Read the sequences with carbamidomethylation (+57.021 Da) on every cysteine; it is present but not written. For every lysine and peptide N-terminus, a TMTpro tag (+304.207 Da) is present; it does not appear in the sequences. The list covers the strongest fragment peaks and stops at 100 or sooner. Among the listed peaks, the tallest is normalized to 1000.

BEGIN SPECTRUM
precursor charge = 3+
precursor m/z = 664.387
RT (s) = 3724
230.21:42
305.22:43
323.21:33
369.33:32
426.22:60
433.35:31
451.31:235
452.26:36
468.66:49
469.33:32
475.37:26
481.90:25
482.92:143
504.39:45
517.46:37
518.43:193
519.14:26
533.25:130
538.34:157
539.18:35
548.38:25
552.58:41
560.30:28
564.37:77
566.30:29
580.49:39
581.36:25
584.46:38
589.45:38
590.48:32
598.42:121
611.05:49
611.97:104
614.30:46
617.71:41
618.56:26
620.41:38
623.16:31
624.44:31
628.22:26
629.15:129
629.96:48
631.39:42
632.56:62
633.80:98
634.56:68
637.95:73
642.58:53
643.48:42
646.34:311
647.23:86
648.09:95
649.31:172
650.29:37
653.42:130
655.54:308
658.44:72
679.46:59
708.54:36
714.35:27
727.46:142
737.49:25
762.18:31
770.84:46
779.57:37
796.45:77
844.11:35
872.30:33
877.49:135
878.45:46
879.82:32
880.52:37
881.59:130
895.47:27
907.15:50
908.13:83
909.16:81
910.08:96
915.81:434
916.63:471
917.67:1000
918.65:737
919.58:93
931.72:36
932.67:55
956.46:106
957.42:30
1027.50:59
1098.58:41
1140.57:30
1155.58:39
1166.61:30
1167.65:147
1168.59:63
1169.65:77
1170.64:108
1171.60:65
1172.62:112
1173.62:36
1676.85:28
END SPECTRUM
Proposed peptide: KNLACEESK
Match confidence: 0.99
PTMs: only the fixed ones; Calculated mass: 1990.1339 Da; Explained intensity: 18%; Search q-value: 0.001; Protein: Structural maintenance of chromosomes protein 2 (SMC2, O95347); Species: Homo sapiens; Order not fixed by the main ion series: none
Fragment matches:
y1 451.31
b4++ 518.43
y3-H2O 649.31
y2 538.34
b3++ 482.92
b7++ 727.46
b5++ 598.42
y5 956.46
y4 796.45
y6 1027.50
y3-H2O 13C 650.29
y1 13C 452.26
y2 13C 539.18
y1-H2O 433.35
y7 1140.57
y5 13C 957.42
b1 737.49

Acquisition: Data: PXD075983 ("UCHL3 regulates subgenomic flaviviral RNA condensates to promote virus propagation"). Species of origin: Homo sapiens. The study asks which host proteins associate with Zika virus subgenomic flaviviral RNA (sfRNA) during infection. HEK293 cells expressing a BoxB-tagged sfRNA or a control RNA motif together with the BASU biotin ligase were infected with Zika virus or mock-infected, and biotinylated proteins were captured on streptavidin and quantified by isobaric-labelled LC-MS/MS. The sample: strain: HEK293; material: streptavidin pulldown of cell lysate; extract: biotinylated proteins (BASU proximity labelling, streptavidin enrichment); mixed conditions: ZIKV sfRNA-BoxB or control RNA motif, Zika virus or mock infection. The digesting enzyme was trypsin. Instrument: Q Exactive HF, CID. The fragment scans are low resolution (about ±0.5 m/z).